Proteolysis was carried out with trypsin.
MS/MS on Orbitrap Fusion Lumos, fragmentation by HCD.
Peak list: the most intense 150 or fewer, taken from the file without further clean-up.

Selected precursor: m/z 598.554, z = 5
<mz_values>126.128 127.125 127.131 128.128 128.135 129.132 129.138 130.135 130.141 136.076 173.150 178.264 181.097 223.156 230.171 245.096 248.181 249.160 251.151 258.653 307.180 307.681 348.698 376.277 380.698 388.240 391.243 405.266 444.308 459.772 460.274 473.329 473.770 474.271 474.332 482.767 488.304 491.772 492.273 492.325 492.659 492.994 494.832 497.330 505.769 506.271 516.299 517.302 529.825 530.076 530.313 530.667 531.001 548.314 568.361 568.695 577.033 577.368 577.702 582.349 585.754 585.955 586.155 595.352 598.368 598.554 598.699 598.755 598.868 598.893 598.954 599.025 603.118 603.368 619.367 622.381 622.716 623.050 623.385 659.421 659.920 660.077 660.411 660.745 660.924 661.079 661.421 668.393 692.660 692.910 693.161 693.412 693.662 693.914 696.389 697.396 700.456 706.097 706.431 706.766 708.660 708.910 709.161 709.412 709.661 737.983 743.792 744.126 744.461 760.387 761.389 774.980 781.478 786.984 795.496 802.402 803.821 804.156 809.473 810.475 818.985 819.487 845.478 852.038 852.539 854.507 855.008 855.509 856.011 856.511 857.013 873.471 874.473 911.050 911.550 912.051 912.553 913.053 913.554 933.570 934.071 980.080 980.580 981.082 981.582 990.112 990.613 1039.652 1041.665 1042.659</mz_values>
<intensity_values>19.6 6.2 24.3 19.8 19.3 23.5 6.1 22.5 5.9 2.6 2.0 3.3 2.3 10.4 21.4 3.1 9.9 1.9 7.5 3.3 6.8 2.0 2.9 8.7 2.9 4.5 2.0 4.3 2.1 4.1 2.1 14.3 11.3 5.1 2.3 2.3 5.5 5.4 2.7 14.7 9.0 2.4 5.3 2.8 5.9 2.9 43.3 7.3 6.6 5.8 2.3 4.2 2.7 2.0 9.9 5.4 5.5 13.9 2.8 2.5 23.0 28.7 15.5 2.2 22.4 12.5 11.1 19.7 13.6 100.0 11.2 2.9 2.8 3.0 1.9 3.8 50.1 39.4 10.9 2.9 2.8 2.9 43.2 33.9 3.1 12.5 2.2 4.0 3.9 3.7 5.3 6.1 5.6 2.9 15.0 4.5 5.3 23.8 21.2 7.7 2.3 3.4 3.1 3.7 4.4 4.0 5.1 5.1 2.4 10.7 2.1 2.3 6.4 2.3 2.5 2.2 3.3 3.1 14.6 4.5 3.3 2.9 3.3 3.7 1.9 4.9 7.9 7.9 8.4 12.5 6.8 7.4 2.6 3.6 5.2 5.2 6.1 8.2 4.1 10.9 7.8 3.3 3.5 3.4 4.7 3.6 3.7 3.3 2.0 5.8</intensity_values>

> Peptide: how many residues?
Its length is 18 residues.

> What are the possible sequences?
  (+229.16)-TGQPM(+15.99)IHIYLDK(+229.16)ETGK(+229.16)PK(+229.16) | confident

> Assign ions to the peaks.
reporter ion 126.128
reporter ion 127.125
reporter ion 127.131
reporter ion 128.128
reporter ion 128.135
reporter ion 129.132
reporter ion 129.138
reporter ion 130.135
reporter ion 130.141
Imm-Y 136.076
int(IH-CO) 223.156
cleaved tag 230.171
int(PM(+15.99)) 245.096
int(IH) 251.151
y1 376.277
b2 388.240
y4++ 444.308
y2 473.329
y2 isotope 474.332
a3 488.304
y7+++ 492.325
y7+++ isotope 492.659
y7+++ 2nd isotope 492.994
y5++ 494.832
b7++ 505.769
b7++ isotope 506.271
b3 516.299
b3 isotope 517.302
y8+++ 530.667
y8+++ isotope 531.001
y9+++ 568.361
y9+++ isotope 568.695
precursor-CH4SO^5 585.754
precursor-CH4SO^5 isotope 585.955
precursor-CH4SO^5 2nd isotope 586.155
precursor^5 598.554
precursor^5 isotope 598.755
precursor^5 2nd isotope 598.954
y10+++ 622.716
y10+++ isotope 623.050
y10+++ 2nd isotope 623.385
y11+++ 660.411
y11+++ isotope 660.745
y11+++ 2nd isotope 661.079
b5-CH4SO 696.389
b5-CH4SO isotope 697.396
y12+++ 706.097
y12+++ isotope 706.431
y12+++ 2nd isotope 706.766
y7++ 737.983
y13+++ 743.792
y13+++ isotope 744.126
y13+++ 2nd isotope 744.461
b5 760.387
b5 isotope 761.389
y8-NH3++ 786.984
y8++ 795.496
b6-CH4SO 809.473
b6-CH4SO isotope 810.475
a6 845.478
y9++ 852.038
y9++ isotope 852.539
b6 873.471
b6 isotope 874.473
y10++ 933.570
y10++ isotope 934.071
y11++ 990.112
y11++ isotope 990.613

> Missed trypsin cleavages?
1, namely after K12.

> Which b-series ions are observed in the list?
b2, b3, b5, b6 and b7.

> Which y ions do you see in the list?
y1, y2, y4, y5, y7, y8, y9, y10, y11, y12 and y13.

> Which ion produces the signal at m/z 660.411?
The ion at m/z 660.411 is y11+++, corresponding to the last 11 residues (IYLDKETGKPK), charge 3+.